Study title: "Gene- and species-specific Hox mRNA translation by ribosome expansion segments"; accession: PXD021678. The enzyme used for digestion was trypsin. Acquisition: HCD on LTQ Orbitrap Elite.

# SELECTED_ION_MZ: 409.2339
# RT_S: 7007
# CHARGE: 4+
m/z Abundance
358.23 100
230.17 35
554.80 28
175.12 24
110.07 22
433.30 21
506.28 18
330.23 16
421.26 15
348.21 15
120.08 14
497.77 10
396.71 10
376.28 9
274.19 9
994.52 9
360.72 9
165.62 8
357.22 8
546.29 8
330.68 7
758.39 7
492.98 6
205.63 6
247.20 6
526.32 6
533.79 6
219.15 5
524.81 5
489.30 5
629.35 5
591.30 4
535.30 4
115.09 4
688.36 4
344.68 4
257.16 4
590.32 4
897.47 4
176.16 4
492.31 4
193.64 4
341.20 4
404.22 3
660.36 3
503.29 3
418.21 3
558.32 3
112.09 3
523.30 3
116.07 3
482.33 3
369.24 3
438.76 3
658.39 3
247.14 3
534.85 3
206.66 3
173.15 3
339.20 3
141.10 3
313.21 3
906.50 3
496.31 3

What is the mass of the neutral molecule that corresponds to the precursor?
By the relation M = (m/z − 1.00728) × 4, M is 1632.906 Da.

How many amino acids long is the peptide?
The peptide is 12 residues long.

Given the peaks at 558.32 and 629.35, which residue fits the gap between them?
Taking the difference yields 71.03, in agreement with alanine (A), residue mass 71.04.

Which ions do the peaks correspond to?
y1: 175.12
y2: 274.19
y3: 421.26
y4: 558.32
y5: 629.35
y8++: 506.28
y9++: 554.80
y10++: 590.32
b1: 358.23
b3: 526.32
b6++: 438.76
b7++: 503.29
y2-NH3: 257.16
y7-NH3: 897.47
y8-NH3: 994.52
y8-NH3++: 497.77
y9-NH3++: 546.29
a1: 330.23
int(FV-CO): 219.15
int(FV): 247.14
int(PREAH): 591.30
int(PPREAH): 688.36
imm H: 110.07
imm R-NH3: 112.09
imm F: 120.08
tag ion: 230.17

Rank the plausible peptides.
(tmt)-QPAPPREAHFVR
Confidence in the match: firm, 99%

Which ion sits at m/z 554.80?
The m/z 554.80 peak is y9++, meaning the last 9 residues (PPREAHFVR), charge 2+.

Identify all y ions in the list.
y1, y2, y3, y4, y5, y8, y9 and y10.